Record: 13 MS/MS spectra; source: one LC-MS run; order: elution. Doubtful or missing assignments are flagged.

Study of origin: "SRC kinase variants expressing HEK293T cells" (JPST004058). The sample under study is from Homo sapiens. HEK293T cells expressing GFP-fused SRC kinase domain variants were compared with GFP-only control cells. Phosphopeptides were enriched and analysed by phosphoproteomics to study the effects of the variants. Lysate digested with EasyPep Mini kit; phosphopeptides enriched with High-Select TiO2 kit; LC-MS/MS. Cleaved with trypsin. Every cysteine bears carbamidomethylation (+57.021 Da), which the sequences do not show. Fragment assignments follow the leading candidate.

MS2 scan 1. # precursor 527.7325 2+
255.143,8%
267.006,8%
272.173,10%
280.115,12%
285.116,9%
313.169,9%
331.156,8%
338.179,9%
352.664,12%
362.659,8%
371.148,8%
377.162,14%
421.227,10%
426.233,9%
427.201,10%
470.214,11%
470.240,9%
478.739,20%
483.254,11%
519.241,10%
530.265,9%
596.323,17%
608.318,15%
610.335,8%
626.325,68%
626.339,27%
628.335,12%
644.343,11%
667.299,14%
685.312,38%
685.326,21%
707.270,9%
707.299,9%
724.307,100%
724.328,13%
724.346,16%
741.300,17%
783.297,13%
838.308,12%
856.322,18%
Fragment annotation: y(6) 724.307, y(6)-H3PO4 626.325, b(7)-H3PO4 685.312, p-H3PO4^2 478.739, b(7) 783.297, y(8)^2 470.214, y(8)-H3PO4^2 421.227, y(2) 272.173, y(6)-NH3 707.270, b(3) 331.156, y(6)^2 362.659, y(2)-NH3 255.143
Sequence: DSKPSST[Phospho]PR (tentative, 40%) / DSKPS[Phospho]STPR (doubtful, 25%) / DSKPSS[Phospho]TPR (doubtful, 20%)
The fragments leave the site open.

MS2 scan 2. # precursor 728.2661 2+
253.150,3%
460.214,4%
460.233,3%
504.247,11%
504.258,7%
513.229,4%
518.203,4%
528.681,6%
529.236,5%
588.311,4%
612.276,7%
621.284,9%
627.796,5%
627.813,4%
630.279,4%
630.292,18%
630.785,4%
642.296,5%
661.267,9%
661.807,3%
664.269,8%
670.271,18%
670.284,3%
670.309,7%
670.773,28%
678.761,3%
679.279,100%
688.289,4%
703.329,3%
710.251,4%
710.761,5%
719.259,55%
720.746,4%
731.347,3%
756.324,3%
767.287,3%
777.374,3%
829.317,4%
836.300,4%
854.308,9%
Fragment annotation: p-H3PO4^2 679.279, p-H2O^2 719.259, y(4) 504.247, b(8)-H3PO4 854.308, b(5)-H3PO4 529.236, y(7) 829.317, b(4) 460.214, y(7)-H3PO4 731.347
Sequence: ERSSS[Phospho]ASS[Phospho]PEMK (tentative, 55%) / ERSSS[Phospho]AS[Phospho]SPEMK (doubtful, 15%) / ERS[Phospho]SSASS[Phospho]PEMK (doubtful, 5%) / other (doubtful, 25%)
The fragments leave the site open.

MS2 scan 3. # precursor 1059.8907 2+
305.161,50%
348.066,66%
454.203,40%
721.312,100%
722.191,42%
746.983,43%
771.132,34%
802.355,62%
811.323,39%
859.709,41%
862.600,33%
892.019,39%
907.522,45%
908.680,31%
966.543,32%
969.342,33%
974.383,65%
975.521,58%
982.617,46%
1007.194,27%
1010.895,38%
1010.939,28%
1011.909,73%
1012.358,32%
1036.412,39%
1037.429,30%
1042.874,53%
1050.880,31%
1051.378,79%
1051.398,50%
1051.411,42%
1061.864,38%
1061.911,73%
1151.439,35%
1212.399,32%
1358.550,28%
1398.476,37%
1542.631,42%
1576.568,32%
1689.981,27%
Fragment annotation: y(7) 721.312, p-NH3^2 1051.378, y(10) 1036.412, p-H3PO4^2 1010.895, y(11) 1151.439, b(11) 1212.399, p-H2O^2 1050.880
Sequence: GDVEGSQS[Phospho]QDEGEGSGESER (tentative, 50%) / GDVEGS[Phospho]QSQDEGEGSGESER (doubtful, 10%) / other (tentative, 40%)
The fragments leave the site open.

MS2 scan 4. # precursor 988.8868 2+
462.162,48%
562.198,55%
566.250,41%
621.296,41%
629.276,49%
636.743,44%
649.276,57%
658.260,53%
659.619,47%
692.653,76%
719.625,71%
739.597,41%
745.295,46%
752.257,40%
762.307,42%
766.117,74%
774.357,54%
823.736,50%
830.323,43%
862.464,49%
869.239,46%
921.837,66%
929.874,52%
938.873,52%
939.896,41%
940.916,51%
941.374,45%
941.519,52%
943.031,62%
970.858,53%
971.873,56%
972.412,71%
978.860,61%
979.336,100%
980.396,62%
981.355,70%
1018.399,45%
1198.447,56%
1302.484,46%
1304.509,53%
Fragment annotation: y(12)-NH3 1198.447, b(5) 562.198, b(6)-NH3 658.260, b(7)-NH3 745.295, y(13) 1302.484, b(7) 762.307, y(6) 621.296, p-H3PO4^2 939.896
Sequence: GDCQTLSEGS[Phospho]PGSSQSGSR (tentative, 50%) / GDCQTLS[Phospho]EGSPGSSQSGSR (doubtful, 5%) / other (tentative, 45%)
The fragments leave the site open.

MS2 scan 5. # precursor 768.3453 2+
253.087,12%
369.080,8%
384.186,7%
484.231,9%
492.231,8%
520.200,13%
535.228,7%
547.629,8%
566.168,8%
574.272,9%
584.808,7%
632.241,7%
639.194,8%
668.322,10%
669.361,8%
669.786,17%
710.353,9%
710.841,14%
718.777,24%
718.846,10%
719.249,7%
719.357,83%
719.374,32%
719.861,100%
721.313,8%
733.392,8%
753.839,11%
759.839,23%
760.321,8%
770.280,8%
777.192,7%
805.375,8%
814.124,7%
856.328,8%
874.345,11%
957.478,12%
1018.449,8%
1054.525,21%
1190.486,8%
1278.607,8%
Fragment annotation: p-H3PO4^2+i 719.861, p-H3PO4^2 719.357, p-NH3^2 759.839, y(11) 1054.525, y(10) 957.478, b(8) 874.345, b(12)-H3PO4^2 574.272, y(8) 733.392, b(8)-H2O 856.328, b(3) 369.080, b(4)-H3PO4 384.186
Sequence: S[Phospho]NSLPHSAVSNAGSK (tentative, 50%) / SNS[Phospho]LPHSAVSNAGSK (tentative, 40%)
The fragments leave the site open.

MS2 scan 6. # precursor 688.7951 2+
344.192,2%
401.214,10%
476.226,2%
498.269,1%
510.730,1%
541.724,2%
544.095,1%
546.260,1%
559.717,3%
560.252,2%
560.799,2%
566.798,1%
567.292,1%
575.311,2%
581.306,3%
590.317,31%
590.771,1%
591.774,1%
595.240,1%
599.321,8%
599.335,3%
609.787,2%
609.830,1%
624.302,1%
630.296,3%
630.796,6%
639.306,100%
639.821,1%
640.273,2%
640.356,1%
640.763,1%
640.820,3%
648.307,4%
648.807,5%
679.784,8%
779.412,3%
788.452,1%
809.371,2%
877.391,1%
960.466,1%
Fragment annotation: y(3) 401.214, p-H2O^2 679.784, b(6) 809.371
Sequence: RWSIVS[Phospho]S[Phospho]PER (doubtful, 35%) / RWS[Phospho]IVSS[Phospho]PER (doubtful, 25%) / other (tentative, 40%)
The fragments leave the site open.

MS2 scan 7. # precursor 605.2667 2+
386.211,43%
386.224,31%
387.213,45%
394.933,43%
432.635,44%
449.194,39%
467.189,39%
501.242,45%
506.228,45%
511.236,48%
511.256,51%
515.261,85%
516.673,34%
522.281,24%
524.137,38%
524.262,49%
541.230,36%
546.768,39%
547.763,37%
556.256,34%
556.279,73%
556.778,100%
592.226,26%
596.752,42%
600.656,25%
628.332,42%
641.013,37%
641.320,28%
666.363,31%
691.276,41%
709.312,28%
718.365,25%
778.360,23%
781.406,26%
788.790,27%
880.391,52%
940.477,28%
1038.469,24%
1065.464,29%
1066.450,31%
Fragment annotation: p-H3PO4^2+i 556.778, y(5) 515.261, p-H3PO4^2 556.279, y(4) 386.211, p-NH3^2 596.752, y(6) 628.332, y(10)-H3PO4 940.477, y(10) 1038.469
Sequence: GNSGS[Phospho]VLEGPGR (leaning, 80%) / GNS[Phospho]GSVLEGPGR (doubtful, 10%)
The fragments leave the site open.

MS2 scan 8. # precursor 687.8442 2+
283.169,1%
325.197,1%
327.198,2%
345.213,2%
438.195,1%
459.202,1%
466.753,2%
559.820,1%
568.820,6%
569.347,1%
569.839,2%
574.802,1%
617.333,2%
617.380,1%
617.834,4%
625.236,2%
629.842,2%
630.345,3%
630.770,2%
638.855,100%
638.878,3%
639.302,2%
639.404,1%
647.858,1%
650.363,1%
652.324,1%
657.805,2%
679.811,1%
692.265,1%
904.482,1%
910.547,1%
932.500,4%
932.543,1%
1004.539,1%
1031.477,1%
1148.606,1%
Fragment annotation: p-H3PO4^2 638.855, y(10)^2 568.820, b(9)-H3PO4 932.500, y(3) 345.213, y(3)-H2O 327.198, y(8)-H2O 904.482, y(10)-H2O^2 559.820
Sequence: GT[Phospho]LTS[Phospho]LALLPTK (doubtful, 35%) / GTLT[Phospho]S[Phospho]LALLPTK (doubtful, 15%) / GT[Phospho]LT[Phospho]SLALLPTK (doubtful, 10%) / other (tentative, 40%)
The fragments leave the site open.

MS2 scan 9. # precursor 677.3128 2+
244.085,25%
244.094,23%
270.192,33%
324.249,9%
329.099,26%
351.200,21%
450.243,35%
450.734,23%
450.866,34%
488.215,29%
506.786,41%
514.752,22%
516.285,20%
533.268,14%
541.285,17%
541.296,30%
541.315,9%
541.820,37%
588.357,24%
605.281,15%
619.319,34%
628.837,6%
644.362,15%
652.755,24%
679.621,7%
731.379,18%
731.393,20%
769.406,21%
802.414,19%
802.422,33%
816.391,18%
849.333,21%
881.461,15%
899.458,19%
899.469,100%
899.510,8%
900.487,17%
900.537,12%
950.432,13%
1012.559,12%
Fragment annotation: y(8) 899.469, y(9)^2 506.786, y(8)^2 450.243, y(2)-H2O 270.192, y(10)-H2O^2 541.296, b(3)-H3PO4 244.094, y(4) 516.285, y(7) 802.414, y(6) 731.379, y(8)-H2O 881.461, y(9) 1012.559
Sequence: S[Phospho]SSLPASQNNLR (doubtful, 35%) / SSS[Phospho]LPASQNNLR (doubtful, 30%) / SS[Phospho]SLPASQNNLR (doubtful, 20%)
The fragments leave the site open.

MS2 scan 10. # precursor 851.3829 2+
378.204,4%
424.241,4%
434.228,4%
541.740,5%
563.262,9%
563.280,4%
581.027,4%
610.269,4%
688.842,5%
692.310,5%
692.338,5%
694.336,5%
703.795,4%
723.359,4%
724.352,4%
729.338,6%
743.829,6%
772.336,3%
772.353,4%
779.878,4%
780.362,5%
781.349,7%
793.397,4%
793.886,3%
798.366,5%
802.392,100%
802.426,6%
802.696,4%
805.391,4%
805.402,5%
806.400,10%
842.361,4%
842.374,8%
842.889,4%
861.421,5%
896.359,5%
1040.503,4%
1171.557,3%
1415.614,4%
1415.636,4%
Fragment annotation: y(7)+i 806.400, y(5) 563.262, y(13)-H3PO4^2 694.336, y(6) 692.310, b(8) 896.359, b(8)-H3PO4 798.366, y(4) 434.228, b(10)-H3PO4 1040.503, y(7) 805.391, p-NH3^2 842.361
Sequence: NTASQNS[Phospho]ILEEGETK at M+1 (fairly confident, 85%) / other (doubtful, 15%)

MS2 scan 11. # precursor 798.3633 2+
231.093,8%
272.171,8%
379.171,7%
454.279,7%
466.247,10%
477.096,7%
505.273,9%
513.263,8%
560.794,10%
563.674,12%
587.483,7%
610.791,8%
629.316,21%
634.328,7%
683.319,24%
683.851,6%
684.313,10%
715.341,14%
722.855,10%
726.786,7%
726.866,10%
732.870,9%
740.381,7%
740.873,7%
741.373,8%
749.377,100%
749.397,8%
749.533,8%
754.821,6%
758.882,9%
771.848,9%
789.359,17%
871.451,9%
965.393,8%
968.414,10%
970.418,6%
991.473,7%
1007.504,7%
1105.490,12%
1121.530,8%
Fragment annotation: p-H3PO4^2 749.377, y(11)^2 683.319, p-H2O^2 789.359, b(6) 715.341, y(8) 968.414, y(10)-H3PO4^2 560.794, y(2) 272.171, y(11)-H3PO4^2 634.328, y(4)-H3PO4 454.279, y(9)-H3PO4 1007.504
Sequence: TEFLHSQNSLS[Phospho]PR (fairly confident, 90%) / TEFLHSQNS[Phospho]LSPR (doubtful, 5%)
The fragments leave the site open.

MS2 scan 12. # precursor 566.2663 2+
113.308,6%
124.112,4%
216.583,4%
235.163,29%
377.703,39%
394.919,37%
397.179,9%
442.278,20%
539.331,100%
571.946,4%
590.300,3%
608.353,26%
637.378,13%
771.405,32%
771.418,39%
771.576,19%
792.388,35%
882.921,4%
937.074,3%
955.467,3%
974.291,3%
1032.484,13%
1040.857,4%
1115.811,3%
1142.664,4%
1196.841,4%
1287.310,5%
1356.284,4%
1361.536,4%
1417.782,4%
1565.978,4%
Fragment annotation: y(5) 539.331, y(7)-H3PO4 771.418, y(6)-H3PO4 608.353, y(4) 442.278
Sequence: VYYS[Phospho]PPVAR (fairly confident, 85%) / other (doubtful, 15%)

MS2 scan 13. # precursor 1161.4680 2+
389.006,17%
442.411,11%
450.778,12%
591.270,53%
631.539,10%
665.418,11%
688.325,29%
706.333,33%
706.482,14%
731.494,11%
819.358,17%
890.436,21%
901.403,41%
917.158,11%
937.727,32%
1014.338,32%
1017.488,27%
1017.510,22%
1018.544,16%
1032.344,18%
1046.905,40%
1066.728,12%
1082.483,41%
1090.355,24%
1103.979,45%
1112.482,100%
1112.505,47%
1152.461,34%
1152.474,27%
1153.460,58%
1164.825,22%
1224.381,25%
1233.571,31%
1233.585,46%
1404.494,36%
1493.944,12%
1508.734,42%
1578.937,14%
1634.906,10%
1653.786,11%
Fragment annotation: p-H3PO4^2 1112.482, b(8)-NH3 901.403, y(12) 1404.494, p-H2O^2 1152.461, y(8)-H2O 1014.338, b(11) 1233.571, b(9) 1017.510, y(8) 1032.344, b(7) 819.358
Sequence: NVVNYDNVVDTGS[Phospho]ETDEEDK (tentative, 45%) / NVVNYDNVVDTGSET[Phospho]DEEDK (tentative, 40%)
The fragments leave the site open.